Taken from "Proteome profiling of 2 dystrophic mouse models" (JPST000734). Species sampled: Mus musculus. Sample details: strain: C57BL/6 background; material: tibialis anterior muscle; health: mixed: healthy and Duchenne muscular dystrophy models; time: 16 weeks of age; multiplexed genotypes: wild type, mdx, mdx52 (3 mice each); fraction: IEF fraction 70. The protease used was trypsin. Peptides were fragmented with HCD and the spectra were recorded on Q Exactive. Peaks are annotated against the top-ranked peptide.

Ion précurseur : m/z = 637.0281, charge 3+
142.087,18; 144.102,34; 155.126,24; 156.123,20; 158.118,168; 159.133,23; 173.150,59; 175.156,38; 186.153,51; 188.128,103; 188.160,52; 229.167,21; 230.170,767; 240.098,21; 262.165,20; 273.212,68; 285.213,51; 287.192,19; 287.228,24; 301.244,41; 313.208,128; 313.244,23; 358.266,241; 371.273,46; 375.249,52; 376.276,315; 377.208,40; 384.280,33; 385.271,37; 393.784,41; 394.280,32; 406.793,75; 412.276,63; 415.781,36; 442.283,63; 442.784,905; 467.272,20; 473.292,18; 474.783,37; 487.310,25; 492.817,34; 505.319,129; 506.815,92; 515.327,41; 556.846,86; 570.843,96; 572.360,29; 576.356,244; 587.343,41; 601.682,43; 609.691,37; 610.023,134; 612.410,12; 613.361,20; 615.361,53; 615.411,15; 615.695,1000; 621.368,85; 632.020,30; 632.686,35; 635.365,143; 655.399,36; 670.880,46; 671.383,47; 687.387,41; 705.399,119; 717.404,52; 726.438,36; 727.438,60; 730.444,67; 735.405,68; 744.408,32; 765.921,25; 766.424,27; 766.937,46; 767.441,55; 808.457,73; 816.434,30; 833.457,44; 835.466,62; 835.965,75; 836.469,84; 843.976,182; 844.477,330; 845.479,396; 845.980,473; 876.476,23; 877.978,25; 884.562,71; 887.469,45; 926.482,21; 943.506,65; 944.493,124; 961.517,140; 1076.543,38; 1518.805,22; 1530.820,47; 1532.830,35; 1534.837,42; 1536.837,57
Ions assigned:
tag ion: 230.170
y1-H2O: 358.266
y1: 376.276
b1: 377.208
b2-CH4SO: 412.276
b4 2+: 474.783
y2-H2O: 487.310
y2: 505.319
y3: 576.356
parent-CH4SO 3+: 615.695
y4-H2O: 687.387
y4: 705.399
y8 2+: 717.404
y9 2+: 766.937
y9 2+ M+1: 767.441
y5-NH3: 816.434
y5: 833.457
b4-CH4SO: 884.562
y6-H2O: 943.506
y6-NH3: 944.493
y6: 961.517
y7: 1076.543
Sequence: (+229.16)-M(+15.99)VK(+229.16)DQQEAEK(+229.16) (very high, 99%)
Calculated mass: 1908.0595 Da; Mass error: +1.6 ppm; Explained intensity: 39%; Cleavages seen: 9 of 9; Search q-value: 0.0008; From protein: Cytoplasmic dynein 1 heavy chain 1 (Dync1h1, Q9JHU4); Measured neutral mass: 1908.062 Da; Order not fixed by the main ion series: none